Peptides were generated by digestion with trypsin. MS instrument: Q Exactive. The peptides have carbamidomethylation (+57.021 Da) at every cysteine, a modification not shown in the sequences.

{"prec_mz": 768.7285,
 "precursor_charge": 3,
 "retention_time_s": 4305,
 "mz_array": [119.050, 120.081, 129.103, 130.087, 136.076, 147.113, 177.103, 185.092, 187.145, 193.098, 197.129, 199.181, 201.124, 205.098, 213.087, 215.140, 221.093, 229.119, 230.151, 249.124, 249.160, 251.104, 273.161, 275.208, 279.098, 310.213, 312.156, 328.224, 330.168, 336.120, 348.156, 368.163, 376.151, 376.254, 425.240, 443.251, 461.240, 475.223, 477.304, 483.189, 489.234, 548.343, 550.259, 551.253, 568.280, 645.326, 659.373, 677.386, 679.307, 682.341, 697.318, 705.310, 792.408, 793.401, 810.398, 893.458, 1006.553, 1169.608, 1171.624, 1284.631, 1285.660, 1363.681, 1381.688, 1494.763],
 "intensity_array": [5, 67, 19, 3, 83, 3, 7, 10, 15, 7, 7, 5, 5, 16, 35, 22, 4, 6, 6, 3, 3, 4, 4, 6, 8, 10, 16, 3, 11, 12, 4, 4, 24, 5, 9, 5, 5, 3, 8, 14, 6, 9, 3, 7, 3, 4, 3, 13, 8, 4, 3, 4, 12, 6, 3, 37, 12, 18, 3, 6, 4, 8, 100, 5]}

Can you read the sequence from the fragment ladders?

Precursor neutral mass is 2303.164 Da (m/z 768.7285, charge state 3+).

y series, read from the C-terminus, starting from water plus a proton (19.018):
y1 147.113: +128.095 = K
y2 275.208: +128.095 = K
y3 376.254: +101.046 = T
y4 477.304: +101.050 = T
y5 548.343: +71.039 = A
y6 677.386: +129.043 = E
y7 792.408: +115.022 = D
y8 893.458: +101.050 = T
y9 1006.553: +113.095 = L/I
y10 1169.608: +163.055 = Y
y11 1284.631: +115.023 = D
y12 1381.688: +97.057 = P
y13 1494.763: +113.075 = L/I
Taking the last y ion from MH+ leaves 809.41 = a stretch of undetermined residues

b series, N-terminal end first, starting from the mass of a proton (1.007):
b2 205.098: +204.091 = a gap that fits F + G (order open)
b3 368.163: +163.065 = Y
b4 483.189: +115.026 = D
b6 697.318: +214.129 = a gap that fits L/I + T (order open)
b7 810.398: +113.080 = L/I

Combined: {204.091}YD{214.129}LLPDYLTDEATTKK. These steps give only the mass of each gap. I and L are not distinguished.

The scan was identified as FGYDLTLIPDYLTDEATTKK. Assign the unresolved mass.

204.091 Da is FG, whose residues add up to 204.090.
214.129 Da is LT, whose residues add up to 214.132.
Calculated mass 2303.157 Da; observed 2303.164 Da.

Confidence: high, 99%
Peaks accounted for: {"y1+": 147.113, "y2+": 275.208, "y3+": 376.254, "y4+": 477.304, "y5+": 548.343, "y6+": 677.386, "y7+": 792.408, "y8+": 893.458, "y9+": 1006.553, "y10+": 1169.608, "y11+": 1284.631, "y12+": 1381.688, "y13+": 1494.763, "b2+": 205.098, "b3+": 368.163, "b4+": 483.189, "b6+": 697.318, "b7+": 810.398, "y1-H2O+": 129.103, "y1-NH3+": 130.087, "y4-H2O++": 230.151, "y6-H2O+": 659.373, "y12-H2O+": 1363.681, "y12-H2O++": 682.341, "b6-H2O+": 679.307, "a2+": 177.103, "int. PD-CO": 185.092, "int. LT-CO": 187.145, "int. GY-CO": 193.098, "int. LT-H2O": 197.129, "int. DL-CO": 201.124, "int. PD": 213.087, "int. LT": 215.140, "int. GY": 221.093, "int. DL": 229.119, "int. YD-CO": 251.104, "int. YD": 279.098, "int. LTL-H2O": 310.213, "int. DLT-H2O": 312.156, "int. LTL": 328.224, "int. DLT": 330.168, "int. GYD": 336.120, "int. PDY": 376.151, "int. DLTL": 443.251, "int. IPDY": 489.234, "int. PDYLTD": 705.310, "immonium F": 120.081, "immonium Y": 136.076}